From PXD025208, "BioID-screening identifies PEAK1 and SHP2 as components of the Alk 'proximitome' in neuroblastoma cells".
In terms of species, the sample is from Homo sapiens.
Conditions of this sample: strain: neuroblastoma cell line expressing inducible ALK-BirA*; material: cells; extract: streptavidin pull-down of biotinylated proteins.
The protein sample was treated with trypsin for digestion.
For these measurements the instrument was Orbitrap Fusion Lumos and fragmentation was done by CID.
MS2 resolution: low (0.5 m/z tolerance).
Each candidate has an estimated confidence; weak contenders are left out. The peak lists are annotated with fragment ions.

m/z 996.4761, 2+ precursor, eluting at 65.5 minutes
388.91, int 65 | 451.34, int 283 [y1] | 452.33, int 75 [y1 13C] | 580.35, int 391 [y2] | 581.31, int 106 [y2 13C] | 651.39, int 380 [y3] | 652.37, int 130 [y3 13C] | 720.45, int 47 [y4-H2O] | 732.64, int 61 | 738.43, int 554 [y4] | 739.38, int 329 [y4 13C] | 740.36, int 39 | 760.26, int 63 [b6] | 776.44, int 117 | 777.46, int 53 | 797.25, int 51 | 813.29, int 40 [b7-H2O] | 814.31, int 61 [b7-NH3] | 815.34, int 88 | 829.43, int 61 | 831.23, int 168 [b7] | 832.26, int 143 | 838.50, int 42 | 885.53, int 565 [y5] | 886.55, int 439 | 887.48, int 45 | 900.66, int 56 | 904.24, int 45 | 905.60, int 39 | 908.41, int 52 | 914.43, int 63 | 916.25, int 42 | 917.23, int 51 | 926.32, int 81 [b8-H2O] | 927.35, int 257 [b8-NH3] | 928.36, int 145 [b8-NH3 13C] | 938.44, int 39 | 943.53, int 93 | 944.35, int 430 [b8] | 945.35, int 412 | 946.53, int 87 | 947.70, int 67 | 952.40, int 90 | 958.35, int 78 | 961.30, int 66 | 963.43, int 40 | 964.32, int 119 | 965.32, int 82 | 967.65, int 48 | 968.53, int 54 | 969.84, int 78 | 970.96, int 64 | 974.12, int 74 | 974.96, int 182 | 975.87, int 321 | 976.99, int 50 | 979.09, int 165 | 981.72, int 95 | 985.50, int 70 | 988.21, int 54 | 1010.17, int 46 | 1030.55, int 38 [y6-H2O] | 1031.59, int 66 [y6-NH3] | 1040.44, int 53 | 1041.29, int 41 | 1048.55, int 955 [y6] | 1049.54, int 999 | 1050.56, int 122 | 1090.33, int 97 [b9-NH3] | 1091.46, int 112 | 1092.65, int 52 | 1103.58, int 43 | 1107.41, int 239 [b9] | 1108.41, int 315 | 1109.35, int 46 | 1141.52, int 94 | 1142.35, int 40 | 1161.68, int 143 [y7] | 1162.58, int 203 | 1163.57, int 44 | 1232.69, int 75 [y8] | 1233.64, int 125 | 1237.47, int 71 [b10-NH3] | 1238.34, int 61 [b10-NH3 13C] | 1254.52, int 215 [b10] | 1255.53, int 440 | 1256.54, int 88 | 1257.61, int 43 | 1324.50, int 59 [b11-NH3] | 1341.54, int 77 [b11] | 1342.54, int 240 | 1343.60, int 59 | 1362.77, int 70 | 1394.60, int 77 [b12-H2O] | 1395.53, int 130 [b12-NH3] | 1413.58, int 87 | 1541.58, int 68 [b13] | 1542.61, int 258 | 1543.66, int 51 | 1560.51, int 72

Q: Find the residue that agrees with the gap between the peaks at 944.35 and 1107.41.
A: The spacing comes out at 163.06. That corresponds to tyrosine (Y), residue mass 163.06.

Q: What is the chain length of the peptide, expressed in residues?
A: It has 14 residues.

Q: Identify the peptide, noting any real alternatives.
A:
1) NEEEEEAIYFSAEK[+304.2071] [0.99]

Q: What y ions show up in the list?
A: y1, y2, y3, y4, y5, y6, y7 and y8.

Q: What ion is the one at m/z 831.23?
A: m/z 831.23: b7, the first 7 residues (NEEEEEA), charge 1+.

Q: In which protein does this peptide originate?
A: Stromal interaction molecule 2 (STIM2, Q9P246), residues 573 to 586.